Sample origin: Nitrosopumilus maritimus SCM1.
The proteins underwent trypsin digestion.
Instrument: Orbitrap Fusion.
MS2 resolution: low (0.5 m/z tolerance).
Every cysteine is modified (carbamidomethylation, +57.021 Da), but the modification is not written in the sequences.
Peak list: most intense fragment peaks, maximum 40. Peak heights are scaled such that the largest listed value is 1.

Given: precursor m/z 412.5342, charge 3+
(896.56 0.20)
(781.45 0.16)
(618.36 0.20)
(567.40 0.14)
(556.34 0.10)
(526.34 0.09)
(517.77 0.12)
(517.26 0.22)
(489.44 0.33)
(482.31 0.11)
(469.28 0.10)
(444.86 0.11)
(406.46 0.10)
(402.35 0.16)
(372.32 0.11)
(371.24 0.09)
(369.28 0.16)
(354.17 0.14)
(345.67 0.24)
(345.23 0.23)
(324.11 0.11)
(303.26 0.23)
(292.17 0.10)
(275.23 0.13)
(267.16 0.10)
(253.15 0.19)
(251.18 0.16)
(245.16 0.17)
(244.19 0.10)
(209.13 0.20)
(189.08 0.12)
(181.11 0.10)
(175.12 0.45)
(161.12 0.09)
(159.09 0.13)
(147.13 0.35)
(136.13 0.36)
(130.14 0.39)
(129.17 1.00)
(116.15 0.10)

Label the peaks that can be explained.
303.26: y2 | 402.35: y3 | 489.44: y4 | 245.16: y4 2+ | 781.45: y6 | 896.56: y7 | 517.26: y8 2+ | 345.23: y8 3+ | 175.12: y1 or a2 | 618.36: y5 or b5 | 136.13: imm Y

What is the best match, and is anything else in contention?
MAHDYESVKR
Match probability: 0.99

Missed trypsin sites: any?
The sequence shows 1: after K9.

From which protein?
Chromosome segregation ATPase-like protein (Nmar_1075, A9A4J3), residues 322 to 331.

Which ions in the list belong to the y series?
y2, y3, y4, y6, y7 and y8.

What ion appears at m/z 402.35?
The peak at m/z 402.35 is y3: the last 3 residues (VKR), charge 1+.